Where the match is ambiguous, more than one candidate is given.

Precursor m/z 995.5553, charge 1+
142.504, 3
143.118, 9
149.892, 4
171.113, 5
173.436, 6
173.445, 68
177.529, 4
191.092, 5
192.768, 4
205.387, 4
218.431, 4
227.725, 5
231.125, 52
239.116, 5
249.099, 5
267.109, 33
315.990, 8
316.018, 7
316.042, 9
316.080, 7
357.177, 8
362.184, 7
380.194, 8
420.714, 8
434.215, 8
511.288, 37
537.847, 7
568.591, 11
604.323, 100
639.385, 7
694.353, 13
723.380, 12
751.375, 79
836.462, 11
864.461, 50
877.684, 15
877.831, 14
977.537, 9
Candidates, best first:
- AVADKHELL | 98%
PTMs: none
Chemical formula: C44H74N12O14
Error: +3.3 ppm
Cleavages seen: 5 of 8
Source protein: Eukaryotic translation initiation factor 3 subunit H (EIF3H, O15372)
Residues: 223-231
Precursor neutral mass: 994.548 Da
Fragment assignments:
604.323	b6-H2O
751.375	b7
864.461	b8
511.288	y4
267.109	int(HE)
723.380	a7
836.462	a8
977.537	precursor-H2O
143.118	a2
357.177	b4
380.194	int(HEL)
639.385	y5
362.184	int(HEL-H2O)
249.099	int(HE-H2O)
239.116	int(HE-CO)
171.113	b2

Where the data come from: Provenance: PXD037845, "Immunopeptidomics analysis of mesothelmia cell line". Organism(s): Homo sapiens. Which protease was used? None; the peptides were measured undigested. The instrument was Orbitrap Fusion.